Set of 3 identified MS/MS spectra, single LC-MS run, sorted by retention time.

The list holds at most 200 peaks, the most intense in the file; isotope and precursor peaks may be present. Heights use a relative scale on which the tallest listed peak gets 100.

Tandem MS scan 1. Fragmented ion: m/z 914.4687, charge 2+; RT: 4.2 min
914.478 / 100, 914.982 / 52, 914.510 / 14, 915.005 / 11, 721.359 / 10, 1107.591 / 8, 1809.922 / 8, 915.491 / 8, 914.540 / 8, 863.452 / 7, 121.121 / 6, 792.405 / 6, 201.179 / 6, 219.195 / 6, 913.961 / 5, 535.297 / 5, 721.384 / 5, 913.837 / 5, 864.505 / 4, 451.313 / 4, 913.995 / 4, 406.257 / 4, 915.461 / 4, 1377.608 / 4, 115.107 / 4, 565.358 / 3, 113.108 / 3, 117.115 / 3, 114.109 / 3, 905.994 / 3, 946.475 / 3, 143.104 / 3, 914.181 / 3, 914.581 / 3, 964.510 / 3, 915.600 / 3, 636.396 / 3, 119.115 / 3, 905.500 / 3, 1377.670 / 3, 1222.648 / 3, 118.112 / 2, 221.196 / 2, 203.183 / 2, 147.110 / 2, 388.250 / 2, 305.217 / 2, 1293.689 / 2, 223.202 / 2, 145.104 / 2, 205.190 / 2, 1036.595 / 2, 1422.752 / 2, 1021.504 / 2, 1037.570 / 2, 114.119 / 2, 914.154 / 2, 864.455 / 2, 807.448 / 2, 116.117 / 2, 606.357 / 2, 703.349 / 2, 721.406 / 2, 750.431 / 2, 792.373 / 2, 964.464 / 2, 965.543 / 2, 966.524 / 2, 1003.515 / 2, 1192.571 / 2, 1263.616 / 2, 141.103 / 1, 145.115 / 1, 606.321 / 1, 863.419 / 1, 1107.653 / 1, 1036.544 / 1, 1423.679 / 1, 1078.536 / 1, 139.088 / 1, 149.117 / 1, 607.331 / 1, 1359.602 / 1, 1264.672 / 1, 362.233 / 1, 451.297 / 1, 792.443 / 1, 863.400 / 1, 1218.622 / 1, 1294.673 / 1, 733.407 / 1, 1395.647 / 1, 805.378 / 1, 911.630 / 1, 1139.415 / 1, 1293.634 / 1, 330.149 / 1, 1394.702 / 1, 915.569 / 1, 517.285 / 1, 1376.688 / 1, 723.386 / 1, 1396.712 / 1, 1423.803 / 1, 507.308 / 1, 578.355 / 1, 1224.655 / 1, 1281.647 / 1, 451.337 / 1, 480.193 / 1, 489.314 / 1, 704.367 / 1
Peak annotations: y1+ +K(+304.21) 451.313; y2+ +N 565.358; y3+ +A 636.396; y4+ +N 750.431; y5+ +G 807.448; y7+ +TG 965.543; y9+ +AA 1107.591; y10+ +D 1222.648; y11+ +A 1293.689; b1+ +(+304.21)-T 406.257; b2+ +E 535.297; b4+ +AD 721.359; b5+ +A 792.405; b6+ +A 863.452; b8+ +TG 1021.504; b9+ +G 1078.536; b10+ +N 1192.571; b11+ +A 1263.616; b12+ +N 1377.670; y4-NH3+ 733.407; b2-H2O+ 517.285; b4-H2O+ 703.349; b7-H2O+ 946.475; b8-H2O+ 1003.515; a2+ 507.308; a3+ 578.355; prec++ 914.478; reporter ion 113.108; reporter ion 114.109; reporter ion 114.119; reporter ion 115.107; reporter ion 116.117; reporter ion 117.115; reporter ion 118.112; reporter ion 119.115; reporter ion 121.121; b6+ 13C 864.455
Top candidate: (+304.21)-TEADAATGGNANK(+304.21) (0.99)
Chemical formula: C61[13C]14H126N22[15N]2O28
Precursor error: -19.4 ppm
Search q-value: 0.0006
Protein match: Uncharacterized protein (Ahy_B05g075272, A0A444Z0X7)
Species: Arachis hypogaea

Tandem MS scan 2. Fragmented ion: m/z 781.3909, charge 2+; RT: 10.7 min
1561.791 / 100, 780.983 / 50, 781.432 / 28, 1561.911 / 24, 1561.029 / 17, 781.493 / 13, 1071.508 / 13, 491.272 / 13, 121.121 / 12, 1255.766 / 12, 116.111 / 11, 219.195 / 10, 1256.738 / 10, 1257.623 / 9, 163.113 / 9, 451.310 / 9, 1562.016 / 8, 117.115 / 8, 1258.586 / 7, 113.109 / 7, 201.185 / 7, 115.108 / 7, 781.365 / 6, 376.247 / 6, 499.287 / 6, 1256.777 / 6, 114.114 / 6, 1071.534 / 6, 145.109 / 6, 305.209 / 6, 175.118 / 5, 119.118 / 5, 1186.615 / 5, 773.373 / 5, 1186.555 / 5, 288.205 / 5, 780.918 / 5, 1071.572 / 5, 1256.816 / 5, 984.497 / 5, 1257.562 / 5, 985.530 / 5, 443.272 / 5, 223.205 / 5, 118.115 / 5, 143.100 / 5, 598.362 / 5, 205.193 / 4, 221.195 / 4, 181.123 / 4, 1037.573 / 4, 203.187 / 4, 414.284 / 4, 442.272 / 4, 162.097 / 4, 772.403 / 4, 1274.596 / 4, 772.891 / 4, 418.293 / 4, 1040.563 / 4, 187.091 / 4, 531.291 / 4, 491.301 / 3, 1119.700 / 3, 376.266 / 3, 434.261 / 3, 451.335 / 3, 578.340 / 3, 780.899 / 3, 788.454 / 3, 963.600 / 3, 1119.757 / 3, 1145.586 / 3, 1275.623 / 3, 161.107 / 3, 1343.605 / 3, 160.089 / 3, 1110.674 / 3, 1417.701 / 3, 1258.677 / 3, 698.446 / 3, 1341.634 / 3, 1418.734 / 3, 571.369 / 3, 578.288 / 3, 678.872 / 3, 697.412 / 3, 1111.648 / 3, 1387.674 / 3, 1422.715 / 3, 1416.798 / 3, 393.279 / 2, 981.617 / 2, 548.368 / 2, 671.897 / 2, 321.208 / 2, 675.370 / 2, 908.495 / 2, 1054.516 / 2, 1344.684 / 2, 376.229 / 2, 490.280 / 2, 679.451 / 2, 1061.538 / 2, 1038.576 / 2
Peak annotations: y1+ +R 175.118; y2+ +I 288.205; y4+ +NE 531.291; y8+ 984.497; y9+ +S 1071.534; y10+ +D 1186.555; b1+ +(+304.21)-A 376.247; b2+ +D 491.272; b4+ +SP 675.370; b5+ +I 788.454; b8+ +NEN 1145.586; b9+ +E 1274.596; b10+ +I 1387.674; y9-NH3+ 1054.516; b9-NH3+ 1257.562; prec-H2O++ 772.403; prec-NH3++ 772.891; intact tag 305.209; reporter ion 113.109; reporter ion 114.114; reporter ion 115.108; reporter ion 116.111; reporter ion 117.115; reporter ion 118.115; reporter ion 119.118; reporter ion 121.121
Top candidate: (+304.21)-ADSPINENEIR (0.90)
Chemical formula: C58[13C]7H108N19[15N]O24
Precursor error: -24.2 ppm
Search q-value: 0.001

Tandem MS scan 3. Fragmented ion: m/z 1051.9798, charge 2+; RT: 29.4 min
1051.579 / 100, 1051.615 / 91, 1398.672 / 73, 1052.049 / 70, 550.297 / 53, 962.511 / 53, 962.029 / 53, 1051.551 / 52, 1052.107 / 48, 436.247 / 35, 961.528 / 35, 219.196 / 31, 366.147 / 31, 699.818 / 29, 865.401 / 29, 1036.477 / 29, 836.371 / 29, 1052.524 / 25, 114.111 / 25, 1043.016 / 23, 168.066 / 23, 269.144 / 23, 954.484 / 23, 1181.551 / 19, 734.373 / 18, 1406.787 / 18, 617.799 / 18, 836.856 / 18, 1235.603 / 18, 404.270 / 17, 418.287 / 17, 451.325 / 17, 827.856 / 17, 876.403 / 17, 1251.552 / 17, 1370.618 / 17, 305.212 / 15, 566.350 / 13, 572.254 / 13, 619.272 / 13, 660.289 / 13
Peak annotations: y12+ 1181.551; b1+ +(+304.21)-M 436.247; b2+ +N 550.297; b4+ +PS 734.373; b5+ +M 865.401; b7+ +GN 1036.477; b9+ +TN 1251.552; b10+ +F 1398.672; intact tag 305.212; reporter ion 114.111
Top candidate: (+304.21)-MNPSMGNTNFSEGAAGLT (0.90)
Chemical formula: C80[13C]7H139N24[15N]O31S2
Precursor error: -12.6 ppm
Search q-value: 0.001
Protein match: TATA element modulatory factor 1 TATA binding domain-containing protein (Ahy_B08g094463, A0A444Y950)
Position in protein: 992-1009
Species: Arachis hypogaea

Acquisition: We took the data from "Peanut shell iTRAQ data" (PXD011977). organism=Arachis hypogaea. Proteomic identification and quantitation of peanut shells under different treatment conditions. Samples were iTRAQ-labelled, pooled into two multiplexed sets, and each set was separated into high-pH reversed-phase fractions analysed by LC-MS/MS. Sample details: run type: fraction series; material: shell; extract: high-pH reversed-phase peptide fraction; itraq channels: mixed treatment conditions. The enzyme used for digestion was trypsin. The spectra were recorded on TripleTOF 5600.